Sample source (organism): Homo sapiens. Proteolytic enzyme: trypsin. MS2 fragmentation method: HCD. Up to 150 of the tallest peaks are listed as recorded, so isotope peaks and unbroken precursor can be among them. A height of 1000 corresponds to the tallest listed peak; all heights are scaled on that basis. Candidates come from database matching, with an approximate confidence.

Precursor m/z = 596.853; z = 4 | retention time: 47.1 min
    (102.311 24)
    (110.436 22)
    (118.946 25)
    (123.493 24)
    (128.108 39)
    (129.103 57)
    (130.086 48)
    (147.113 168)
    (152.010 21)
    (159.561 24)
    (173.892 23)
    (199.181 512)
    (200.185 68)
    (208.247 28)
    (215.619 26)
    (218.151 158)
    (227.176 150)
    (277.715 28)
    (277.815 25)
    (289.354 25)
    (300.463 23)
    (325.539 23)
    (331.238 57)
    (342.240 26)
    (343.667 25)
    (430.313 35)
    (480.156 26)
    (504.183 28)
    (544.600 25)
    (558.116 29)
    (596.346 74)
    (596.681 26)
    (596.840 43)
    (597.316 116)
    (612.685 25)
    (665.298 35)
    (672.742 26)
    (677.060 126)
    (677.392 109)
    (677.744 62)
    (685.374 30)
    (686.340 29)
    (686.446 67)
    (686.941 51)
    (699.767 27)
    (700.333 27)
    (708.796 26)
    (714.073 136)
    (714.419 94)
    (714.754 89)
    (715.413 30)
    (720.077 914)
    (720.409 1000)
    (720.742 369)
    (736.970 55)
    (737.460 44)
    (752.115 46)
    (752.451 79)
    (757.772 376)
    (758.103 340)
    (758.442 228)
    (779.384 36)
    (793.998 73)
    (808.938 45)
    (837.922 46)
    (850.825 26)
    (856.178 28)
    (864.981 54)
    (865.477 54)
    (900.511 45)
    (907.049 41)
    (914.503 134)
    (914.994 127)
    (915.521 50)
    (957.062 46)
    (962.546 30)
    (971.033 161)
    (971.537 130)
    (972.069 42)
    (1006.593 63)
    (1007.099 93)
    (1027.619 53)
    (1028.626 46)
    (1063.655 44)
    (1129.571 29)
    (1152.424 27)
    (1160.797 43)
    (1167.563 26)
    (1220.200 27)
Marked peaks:
129.103 y1-H2O
130.086 y1-NH3
147.113 y1
199.181 a2
200.185 a2 M+1
218.151 y2
227.176 b2
331.238 y3
677.060 y18^3
677.392 y18^3 M+1
720.077 y19^3
720.409 y19^3 M+1
720.742 y19^3 M+2
757.772 y20^3
758.103 y20^3 M+1
758.442 y20^3 M+2
Ranked matches:
1. LIESRQANTGLFNLRQIVLAK, probability 0.90
Modified residues: none | Formula: C106H182N32O30 | Calculated mass: 2383.3700 Da | Bonds covered: 6 of 20 | Source protein: Thimet oligopeptidase (THOP1, P52888) | Location: 539-559 | Protein's organism: Homo sapiens | Residues the ladder does not order: S4-V18